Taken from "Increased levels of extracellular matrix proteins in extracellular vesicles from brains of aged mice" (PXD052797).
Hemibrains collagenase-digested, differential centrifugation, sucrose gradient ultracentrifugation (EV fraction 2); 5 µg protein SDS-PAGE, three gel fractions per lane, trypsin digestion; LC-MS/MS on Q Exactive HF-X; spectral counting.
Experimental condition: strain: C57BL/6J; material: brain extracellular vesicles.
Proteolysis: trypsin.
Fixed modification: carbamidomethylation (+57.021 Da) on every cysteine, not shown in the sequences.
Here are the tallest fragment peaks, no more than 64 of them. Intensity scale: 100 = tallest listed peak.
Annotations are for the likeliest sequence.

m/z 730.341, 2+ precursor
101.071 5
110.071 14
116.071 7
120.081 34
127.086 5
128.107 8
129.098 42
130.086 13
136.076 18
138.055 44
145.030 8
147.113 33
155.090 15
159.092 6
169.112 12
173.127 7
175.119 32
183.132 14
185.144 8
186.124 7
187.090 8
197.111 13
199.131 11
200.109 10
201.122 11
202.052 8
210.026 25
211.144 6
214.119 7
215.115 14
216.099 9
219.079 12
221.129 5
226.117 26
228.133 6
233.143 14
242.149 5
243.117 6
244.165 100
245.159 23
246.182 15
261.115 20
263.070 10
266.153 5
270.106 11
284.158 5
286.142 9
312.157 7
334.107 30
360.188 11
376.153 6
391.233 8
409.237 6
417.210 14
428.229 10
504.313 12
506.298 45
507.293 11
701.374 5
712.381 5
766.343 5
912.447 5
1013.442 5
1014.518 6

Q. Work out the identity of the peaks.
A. y1 147.113 | y2 246.182 | y4 506.298 | y8 912.447 | b2 219.079 | b3 334.107 | y1-NH3 130.086 | y3-H2O 391.233 | internal M[Oxidation]DL 376.153 | imm F 120.081 | imm Y 136.076

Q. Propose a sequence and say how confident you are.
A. AM[Oxidation]DLTGFSDPYVK
Reliability: 99%
Other possibilities: none found

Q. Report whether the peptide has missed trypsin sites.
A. No missed sites.

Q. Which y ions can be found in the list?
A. y1, y2, y4 and y8.

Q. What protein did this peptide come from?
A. Synaptotagmin-3 (Syt3, O35681), residues 457 to 469.

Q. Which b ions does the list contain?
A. b2 and b3.